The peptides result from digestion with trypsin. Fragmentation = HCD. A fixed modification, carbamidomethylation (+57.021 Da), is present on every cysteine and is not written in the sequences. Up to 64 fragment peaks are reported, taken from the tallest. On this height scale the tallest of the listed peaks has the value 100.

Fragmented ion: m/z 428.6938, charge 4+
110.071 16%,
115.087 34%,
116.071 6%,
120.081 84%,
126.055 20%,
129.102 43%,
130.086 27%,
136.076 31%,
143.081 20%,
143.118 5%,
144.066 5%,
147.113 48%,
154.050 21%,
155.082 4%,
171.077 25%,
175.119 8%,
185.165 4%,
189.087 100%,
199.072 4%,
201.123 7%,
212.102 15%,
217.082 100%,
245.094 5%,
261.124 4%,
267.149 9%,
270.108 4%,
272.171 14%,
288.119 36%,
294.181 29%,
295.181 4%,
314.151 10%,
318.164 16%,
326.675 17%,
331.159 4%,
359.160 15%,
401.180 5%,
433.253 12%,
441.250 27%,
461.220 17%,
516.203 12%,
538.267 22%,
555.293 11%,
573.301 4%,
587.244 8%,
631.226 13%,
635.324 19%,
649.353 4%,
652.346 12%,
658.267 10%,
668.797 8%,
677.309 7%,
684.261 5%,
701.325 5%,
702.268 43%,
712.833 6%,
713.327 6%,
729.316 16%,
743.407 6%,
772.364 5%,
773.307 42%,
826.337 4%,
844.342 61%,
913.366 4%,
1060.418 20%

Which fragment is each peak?
147.113 [y1 +K], 294.181 [y2 +F], 441.250 [y3 +F], 555.293 [y4 +N], 652.346 [y5 +P], 326.675 [y5^2+], 677.309 [y11^2+], 712.833 [y12^2+ +A], 217.082 [b2 +SE], 288.119 [b3 +A], 359.160 [b4 +A], 701.325 [b7 +ADR], 1060.418 [b10 +EDD], 129.102 [y1-18], 130.086 [y1-17], 538.267 [y4-17], 635.324 [y5-17], 318.164 [y5-17^2+], 668.797 [y11-17^2+], 199.072 [b2-18], 270.108 [b3-18], 189.087 [a2], 331.159 [a4], 115.087 [int(AA-28)], 143.081 [int(AA)], 212.102 [int(PN)], 401.180 [int(DRE)], 516.203 [int(DRED)], 120.081 [imm F]

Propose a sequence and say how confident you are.
1. SEAAADREDDPNFFK (0.99)